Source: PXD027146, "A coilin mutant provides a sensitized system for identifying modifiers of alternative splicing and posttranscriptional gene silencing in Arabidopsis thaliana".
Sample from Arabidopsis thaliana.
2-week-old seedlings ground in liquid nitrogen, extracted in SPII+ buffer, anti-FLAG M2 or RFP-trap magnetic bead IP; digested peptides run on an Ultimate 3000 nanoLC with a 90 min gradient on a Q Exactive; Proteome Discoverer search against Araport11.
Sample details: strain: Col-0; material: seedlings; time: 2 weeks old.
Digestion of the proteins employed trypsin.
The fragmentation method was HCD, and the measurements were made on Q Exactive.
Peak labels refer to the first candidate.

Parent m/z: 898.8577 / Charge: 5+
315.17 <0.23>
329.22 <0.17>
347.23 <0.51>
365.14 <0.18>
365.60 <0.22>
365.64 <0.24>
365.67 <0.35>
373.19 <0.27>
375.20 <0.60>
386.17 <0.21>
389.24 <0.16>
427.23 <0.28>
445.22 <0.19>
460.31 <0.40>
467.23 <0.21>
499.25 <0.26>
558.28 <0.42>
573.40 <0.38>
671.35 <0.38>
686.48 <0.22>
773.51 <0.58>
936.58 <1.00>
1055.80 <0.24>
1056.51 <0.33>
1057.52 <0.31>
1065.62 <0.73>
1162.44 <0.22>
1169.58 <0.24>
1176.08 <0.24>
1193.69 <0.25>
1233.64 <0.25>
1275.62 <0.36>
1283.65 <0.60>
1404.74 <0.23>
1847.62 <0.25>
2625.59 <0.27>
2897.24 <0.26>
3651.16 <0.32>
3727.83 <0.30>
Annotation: ISN internal at 315.17, y3-H2O at 329.22, y3 at 347.23, LQM internal at 373.19, QEQ internal at 386.17, b4 at 427.23, y4 at 460.31, IQEQ internal at 499.25, b5 at 558.28, y5 at 573.40, b6 at 671.35, y6 at 686.48, y7 at 773.51, y8 at 936.58, b9 at 1056.51, y9 at 1065.62, b10 at 1169.58, y10 at 1193.69, y21(2+) at 1283.65
Candidate sequences:
1. GQLQMIQEQISNLEAQITDVRQEIEC[Carbamidomethyl]QNQEYSLLLSIK	90%
Mods: carbamidomethylation on C26
Theoretical neutral mass: 4489.2469 Da
Share of listed intensity explained: 58%
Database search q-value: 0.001
Organism: Homo sapiens
Neutral mass: 4489.252 Da
Residues the ladder does not order: G1-Q4, Q7-Q9, S11-I17, T18-N28, S36-K38